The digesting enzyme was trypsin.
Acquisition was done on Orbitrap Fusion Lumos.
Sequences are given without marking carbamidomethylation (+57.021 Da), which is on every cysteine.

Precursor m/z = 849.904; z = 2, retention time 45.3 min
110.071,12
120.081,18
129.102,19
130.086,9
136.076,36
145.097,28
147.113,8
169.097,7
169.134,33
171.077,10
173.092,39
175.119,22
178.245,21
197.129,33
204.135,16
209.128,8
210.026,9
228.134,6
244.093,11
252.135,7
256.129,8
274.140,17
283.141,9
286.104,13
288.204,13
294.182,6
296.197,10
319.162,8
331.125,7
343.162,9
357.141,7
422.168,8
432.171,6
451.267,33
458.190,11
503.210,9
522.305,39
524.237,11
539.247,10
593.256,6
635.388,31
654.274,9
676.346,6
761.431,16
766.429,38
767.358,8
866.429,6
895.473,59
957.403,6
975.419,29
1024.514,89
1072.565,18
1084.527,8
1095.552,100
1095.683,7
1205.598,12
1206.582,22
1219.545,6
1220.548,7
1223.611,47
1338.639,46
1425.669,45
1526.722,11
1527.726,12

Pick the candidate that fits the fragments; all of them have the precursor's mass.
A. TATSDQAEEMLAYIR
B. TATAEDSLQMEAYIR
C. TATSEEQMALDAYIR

The answer is A. Matched b and y ions stand at 15 for A, 8 for B and 9 for C.

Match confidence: 99%
Assignments:
- immonium Y, 136.076
- a2, 145.097
- b2, 173.092
- y1, 175.119
- int. DQ, 244.093
- b3-H2O, 256.129
- b3, 274.140
- y2, 288.204
- int. SDQ, 331.125
- b4-H2O, 343.162
- int. TSDQ, 432.171
- y3, 451.267
- b5-H2O, 458.190
- y4, 522.305
- y5, 635.388
- y6, 766.429
- y7, 895.473
- y8, 1024.514
- y9, 1095.552
- y10-H2O, 1205.598
- y10-NH3, 1206.582
- y10, 1223.611
- y11, 1338.639
- y12, 1425.669
- y13, 1526.722
- y13 M+1, 1527.726